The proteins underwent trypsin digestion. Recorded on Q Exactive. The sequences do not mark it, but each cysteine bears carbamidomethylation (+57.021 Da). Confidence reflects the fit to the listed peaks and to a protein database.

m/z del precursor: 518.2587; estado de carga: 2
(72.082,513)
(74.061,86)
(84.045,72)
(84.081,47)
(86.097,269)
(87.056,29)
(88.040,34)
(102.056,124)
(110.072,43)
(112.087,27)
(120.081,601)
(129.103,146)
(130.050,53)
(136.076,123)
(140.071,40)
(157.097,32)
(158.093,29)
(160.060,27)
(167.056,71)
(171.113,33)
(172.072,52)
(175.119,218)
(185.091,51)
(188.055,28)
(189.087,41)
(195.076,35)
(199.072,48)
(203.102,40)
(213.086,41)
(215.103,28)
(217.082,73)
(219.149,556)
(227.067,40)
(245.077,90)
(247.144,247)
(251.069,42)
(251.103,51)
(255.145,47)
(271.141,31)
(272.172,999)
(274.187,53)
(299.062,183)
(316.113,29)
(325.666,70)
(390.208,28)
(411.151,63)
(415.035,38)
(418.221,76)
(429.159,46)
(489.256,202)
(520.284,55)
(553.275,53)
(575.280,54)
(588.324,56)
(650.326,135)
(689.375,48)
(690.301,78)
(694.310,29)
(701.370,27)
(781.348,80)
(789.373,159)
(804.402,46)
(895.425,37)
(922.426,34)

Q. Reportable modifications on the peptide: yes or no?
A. Negative.

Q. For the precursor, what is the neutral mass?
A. 1034.503 Da, from (m/z − 1.00728) × 2.

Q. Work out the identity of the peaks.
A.
m/z 175.119: y(1) +R
m/z 272.172: y(2) +P
m/z 575.280: y(5) +TSD
m/z 690.301: y(6) +D
m/z 789.373: y(7) +V
m/z 247.144: b(2) +FV
m/z 158.093: y(1)-NH3
m/z 255.145: y(2)-NH3
m/z 219.149: a(2)
m/z 185.091: DP-CO internal
m/z 189.087: TS internal
m/z 199.072: DT-H2O internal
m/z 213.086: DP internal
m/z 215.103: VD internal
m/z 217.082: DT internal
m/z 72.082: imm V
m/z 74.061: imm T
m/z 88.040: imm D
m/z 112.087: imm R-NH3
m/z 120.081: imm F

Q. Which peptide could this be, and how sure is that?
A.
- FVVDTSDPR, 99%

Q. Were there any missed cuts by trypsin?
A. Count: 0.

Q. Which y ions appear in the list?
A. y1, y2, y5, y6 and y7.

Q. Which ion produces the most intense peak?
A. That's y(2) at m/z 272.172, in other words the last 2 residues (PR), charge 1+.